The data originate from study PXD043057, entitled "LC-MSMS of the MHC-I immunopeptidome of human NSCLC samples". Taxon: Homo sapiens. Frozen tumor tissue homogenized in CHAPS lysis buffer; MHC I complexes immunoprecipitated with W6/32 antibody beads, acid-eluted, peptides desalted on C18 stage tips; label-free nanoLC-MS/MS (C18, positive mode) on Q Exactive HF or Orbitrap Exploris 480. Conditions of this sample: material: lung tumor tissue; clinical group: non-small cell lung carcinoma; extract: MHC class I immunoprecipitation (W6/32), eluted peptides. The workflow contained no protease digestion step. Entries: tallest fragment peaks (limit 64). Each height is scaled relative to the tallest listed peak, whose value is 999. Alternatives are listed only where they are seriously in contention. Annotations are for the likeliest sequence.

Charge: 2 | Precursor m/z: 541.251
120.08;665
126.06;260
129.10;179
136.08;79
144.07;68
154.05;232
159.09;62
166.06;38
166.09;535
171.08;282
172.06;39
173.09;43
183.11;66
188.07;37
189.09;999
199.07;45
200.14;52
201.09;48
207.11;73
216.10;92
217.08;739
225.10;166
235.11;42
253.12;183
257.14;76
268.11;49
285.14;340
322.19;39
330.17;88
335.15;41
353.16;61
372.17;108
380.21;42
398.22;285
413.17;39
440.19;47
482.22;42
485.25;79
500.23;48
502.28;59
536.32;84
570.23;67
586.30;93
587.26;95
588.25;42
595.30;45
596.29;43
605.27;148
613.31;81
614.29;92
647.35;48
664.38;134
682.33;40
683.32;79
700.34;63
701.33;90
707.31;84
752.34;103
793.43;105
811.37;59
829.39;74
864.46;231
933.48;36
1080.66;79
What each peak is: 166.09 is y1 +F; 253.12 is y2 +S; 605.27 is y5 +HSQ; 752.34 is y6 +F; 217.08 is b2 +SE; 330.17 is b3 +I; 614.29 is b5 +FH; 701.33 is b6 +S; 829.39 is b7 +Q; 235.11 is y2-H2O; 587.26 is y5-H2O; 588.25 is y5-NH3; 199.07 is b2-H2O; 596.29 is b5-H2O; 683.32 is b6-H2O; 811.37 is b7-H2O; 189.09 is a2; 586.30 is a5; 216.10 is int. SQ; 225.10 is int. HS; 257.14 is int. FH-CO; 285.14 is int. FH; 335.15 is int. HSQ-H2O; 353.16 is int. HSQ; 372.17 is int. FHS; 398.22 is int. IFH; 440.19 is int. HSQS; 485.25 is int. IFHS; 500.23 is int. FHSQ; 120.08 is immonium F
Best hit: SEIFHSQSF [high, 99%]
Modified residues: none
Formula: C49H68N12O16
Calculated mass: 1080.4876 Da
Share of listed intensity explained: 65%
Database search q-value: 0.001
Protein match: Septin-10 (SEPTIN10, Q9P0V9)
Residues: 427-435
Organism: Homo sapiens
Observed mass: 1080.487 Da
Residues the ladder does not order: S1-E2